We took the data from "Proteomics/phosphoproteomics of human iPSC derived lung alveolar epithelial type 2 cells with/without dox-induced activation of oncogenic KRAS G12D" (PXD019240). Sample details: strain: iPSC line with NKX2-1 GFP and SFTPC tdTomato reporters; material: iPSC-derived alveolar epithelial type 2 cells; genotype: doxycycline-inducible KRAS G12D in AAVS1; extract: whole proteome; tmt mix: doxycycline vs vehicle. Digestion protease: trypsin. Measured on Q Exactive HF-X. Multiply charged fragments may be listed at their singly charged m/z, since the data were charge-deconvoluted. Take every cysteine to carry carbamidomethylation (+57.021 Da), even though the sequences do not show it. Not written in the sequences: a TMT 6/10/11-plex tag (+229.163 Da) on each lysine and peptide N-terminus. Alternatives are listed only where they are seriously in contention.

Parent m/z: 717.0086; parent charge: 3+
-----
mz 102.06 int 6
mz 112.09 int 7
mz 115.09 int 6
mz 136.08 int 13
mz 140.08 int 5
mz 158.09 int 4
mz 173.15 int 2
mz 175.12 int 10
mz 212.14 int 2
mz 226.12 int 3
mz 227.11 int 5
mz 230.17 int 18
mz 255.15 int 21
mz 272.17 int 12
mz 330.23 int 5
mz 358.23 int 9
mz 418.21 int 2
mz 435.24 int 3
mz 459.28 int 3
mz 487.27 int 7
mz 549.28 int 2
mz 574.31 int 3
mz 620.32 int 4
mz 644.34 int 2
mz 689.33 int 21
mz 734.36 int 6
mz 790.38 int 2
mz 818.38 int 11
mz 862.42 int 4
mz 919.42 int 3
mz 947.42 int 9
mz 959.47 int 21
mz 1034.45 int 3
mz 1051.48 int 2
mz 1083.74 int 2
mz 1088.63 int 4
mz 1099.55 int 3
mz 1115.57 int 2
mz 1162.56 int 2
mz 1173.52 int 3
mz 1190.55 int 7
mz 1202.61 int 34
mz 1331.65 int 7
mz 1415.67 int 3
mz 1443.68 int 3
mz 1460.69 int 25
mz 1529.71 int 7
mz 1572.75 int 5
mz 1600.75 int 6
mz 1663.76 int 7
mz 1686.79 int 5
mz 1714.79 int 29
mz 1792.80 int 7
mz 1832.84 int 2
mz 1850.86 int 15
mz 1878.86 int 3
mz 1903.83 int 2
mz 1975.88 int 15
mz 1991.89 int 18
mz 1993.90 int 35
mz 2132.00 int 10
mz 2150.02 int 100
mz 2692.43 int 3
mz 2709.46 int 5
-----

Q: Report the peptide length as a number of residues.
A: Residues: 16.

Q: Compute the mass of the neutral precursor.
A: The neutral mass is 2148.004 Da, from (m/z − 1.00728) × 3.

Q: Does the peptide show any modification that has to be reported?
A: Nope.

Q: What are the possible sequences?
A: QESDEESRPQNANYPR
Match confidence: 99%

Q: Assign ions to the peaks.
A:
1202.61 y10
1714.79 b13
1460.69 y12
255.15 y2-NH3
689.33 b4
959.47 y8
230.17 tag ion
136.08 Imm-Y
272.17 y2
818.38 b5
175.12 y1
947.42 b6
358.23 b1
112.09 Imm-R-NH3
487.27 b2
1190.55 b8
1529.71 b11
1331.65 y11
734.36 y6
1600.75 b12
102.06 Imm-E
1686.79 a13
1572.75 a12
330.23 a1
620.32 y5
158.09 y1-NH3
862.42 y7
226.12 PQ internal
435.24 y3
1034.45 b7
1173.52 b8-NH3
1415.67 b10
574.31 b3
919.42 a6
459.28 a2
1443.68 y12-NH3
790.38 a5
418.21 y3-NH3
549.28 y4
1162.56 a8
1115.57 y9

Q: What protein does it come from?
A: Transcription intermediary factor 1-alpha (TRIM24, O15164), residues 742 to 757.